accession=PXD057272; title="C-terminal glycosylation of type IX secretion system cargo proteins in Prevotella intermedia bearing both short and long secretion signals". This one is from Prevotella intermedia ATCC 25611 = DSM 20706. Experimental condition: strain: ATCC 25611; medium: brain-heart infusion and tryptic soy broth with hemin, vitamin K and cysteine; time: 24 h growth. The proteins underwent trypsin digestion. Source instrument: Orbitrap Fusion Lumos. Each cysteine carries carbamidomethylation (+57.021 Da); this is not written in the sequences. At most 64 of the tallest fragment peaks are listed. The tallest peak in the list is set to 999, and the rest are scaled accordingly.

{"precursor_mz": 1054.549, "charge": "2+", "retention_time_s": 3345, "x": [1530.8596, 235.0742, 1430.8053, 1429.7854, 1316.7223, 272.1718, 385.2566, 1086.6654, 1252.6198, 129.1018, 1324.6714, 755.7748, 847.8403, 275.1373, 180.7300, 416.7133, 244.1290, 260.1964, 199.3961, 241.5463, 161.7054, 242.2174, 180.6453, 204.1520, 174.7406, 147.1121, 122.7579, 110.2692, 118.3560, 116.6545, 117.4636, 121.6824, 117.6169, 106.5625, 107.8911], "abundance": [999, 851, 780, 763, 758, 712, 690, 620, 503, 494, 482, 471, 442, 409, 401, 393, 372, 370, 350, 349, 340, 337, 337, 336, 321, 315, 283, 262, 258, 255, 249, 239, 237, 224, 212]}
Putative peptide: SM(+15.99)ETLTLDDALELFKLPR, 0.90
Modifications: oxidation on M2
Explained intensity: 30%
Cleavages seen: 6 of 17
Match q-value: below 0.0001
Organism: Prevotella intermedia
Order not shown by the fragments: S1-M2, E3-L5, T6-L7, A10-K15, P17-R18
What each peak is:
ion	m/z
b2	235.0742
y2	272.1718
y3	385.2566
y9	1086.6654
y11	1316.7223
y13	1530.8596